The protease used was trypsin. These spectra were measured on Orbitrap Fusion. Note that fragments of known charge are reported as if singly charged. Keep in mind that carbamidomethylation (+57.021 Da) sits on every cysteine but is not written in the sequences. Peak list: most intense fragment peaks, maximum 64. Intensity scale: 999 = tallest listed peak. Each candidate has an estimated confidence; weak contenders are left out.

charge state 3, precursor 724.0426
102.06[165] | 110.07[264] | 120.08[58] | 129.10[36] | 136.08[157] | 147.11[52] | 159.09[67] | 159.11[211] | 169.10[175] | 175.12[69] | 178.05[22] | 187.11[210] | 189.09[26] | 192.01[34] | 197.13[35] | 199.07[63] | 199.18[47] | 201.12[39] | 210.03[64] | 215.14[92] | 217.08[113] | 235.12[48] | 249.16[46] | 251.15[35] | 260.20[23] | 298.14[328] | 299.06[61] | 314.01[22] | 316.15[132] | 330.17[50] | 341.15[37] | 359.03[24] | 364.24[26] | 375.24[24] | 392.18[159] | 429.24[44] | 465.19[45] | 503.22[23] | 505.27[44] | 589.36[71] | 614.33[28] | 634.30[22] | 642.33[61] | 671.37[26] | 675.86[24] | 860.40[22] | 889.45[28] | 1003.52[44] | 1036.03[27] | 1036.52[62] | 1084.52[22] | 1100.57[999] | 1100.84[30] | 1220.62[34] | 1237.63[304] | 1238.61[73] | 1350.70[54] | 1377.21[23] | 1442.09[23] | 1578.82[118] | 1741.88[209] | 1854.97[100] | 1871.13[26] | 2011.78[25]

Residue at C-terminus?
Residue: arginine (R).

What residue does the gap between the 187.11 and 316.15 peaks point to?
Observed 129.04, residue mass 129.04, matched to glutamate (E).

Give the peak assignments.
102.06 is imm E; 110.07 is imm H; 136.08 is imm Y; 159.11 is a2; 169.10 is b2-H2O; 175.12 is y1; 187.11 is b2; 189.09 is SE-CO internal; 197.13 is TL-H2O internal; 199.07 is SE-H2O internal; 201.12 is TV internal; 215.14 is TL internal; 217.08 is SE internal; 235.12 is HP internal; 251.15 is IH internal; 298.14 is b3-H2O; 316.15 is b3; 330.17 is SEL internal; 364.24 is LIH internal; 375.24 is y3; 392.18 is LYD internal; 429.24 is b4; 589.36 is y5; 675.86 is y12^2; 889.45 is b16-H2O^2; 1003.52 is y9; 1036.03 is y18^2; 1036.52 is y18^2 M+1; 1100.57 is y10; 1220.62 is y11-NH3; 1237.63 is y11; 1350.70 is y12; 1578.82 is y14; 1741.88 is y15; 1854.97 is y16

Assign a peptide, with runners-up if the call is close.
* VSELYDLIHPNANDTLTVR | confident, 99%

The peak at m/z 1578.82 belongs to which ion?
At m/z 1578.82: y14, corresponding to the last 14 residues (DLIHPNANDTLTVR), charge 1+.

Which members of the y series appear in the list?
y1, y3, y5, y9, y10, y11, y12, y14, y15, y16 and y18.

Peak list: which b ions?
b2, b3 and b4.

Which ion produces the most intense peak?
m/z 1100.57 = y10; the last 10 residues (PNANDTLTVR), charge 1+.